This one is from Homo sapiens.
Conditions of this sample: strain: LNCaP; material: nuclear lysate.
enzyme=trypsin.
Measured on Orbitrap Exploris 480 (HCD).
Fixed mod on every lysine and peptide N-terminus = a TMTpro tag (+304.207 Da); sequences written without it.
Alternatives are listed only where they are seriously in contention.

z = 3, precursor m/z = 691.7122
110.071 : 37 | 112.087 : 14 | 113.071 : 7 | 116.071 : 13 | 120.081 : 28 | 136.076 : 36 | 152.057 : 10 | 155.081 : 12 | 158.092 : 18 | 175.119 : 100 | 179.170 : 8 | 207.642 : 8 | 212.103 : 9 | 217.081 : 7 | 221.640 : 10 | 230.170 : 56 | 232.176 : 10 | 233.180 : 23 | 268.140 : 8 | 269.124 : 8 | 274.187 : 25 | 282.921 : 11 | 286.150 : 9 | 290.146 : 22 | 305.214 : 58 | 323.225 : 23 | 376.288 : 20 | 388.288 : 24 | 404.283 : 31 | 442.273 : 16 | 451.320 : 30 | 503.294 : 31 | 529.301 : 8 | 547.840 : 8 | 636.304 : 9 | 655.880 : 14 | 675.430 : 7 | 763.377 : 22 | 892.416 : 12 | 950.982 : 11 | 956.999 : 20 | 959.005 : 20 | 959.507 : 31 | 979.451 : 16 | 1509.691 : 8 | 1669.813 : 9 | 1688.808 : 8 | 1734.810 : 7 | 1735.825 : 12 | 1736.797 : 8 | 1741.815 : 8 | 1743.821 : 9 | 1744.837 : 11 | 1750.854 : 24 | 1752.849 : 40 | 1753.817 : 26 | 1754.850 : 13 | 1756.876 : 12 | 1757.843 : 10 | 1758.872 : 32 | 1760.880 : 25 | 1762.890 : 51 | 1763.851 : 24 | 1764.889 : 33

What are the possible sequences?
VSGNKSEMESLQR (prob. 0.99)

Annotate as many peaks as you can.
175.119 -> y1+; 305.214 -> tag ion; 404.283 -> b1+; 503.294 -> y4+; 763.377 -> y6+; 376.288 -> a1+; 158.092 -> y1-NH3+; 979.451 -> y8+; 112.087 -> imm. R-NH3; 655.880 -> b7++; 892.416 -> y7+; 286.150 -> y2-NH3+; 547.840 -> b5++

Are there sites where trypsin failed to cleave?
1 missed, following K5.

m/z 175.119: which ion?
At m/z 175.119 the ion is y1+, which denotes the last residue (R), charge 1+.

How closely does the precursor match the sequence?
Since the calculated m/z is 691.7133, the error works out to -1.6 ppm.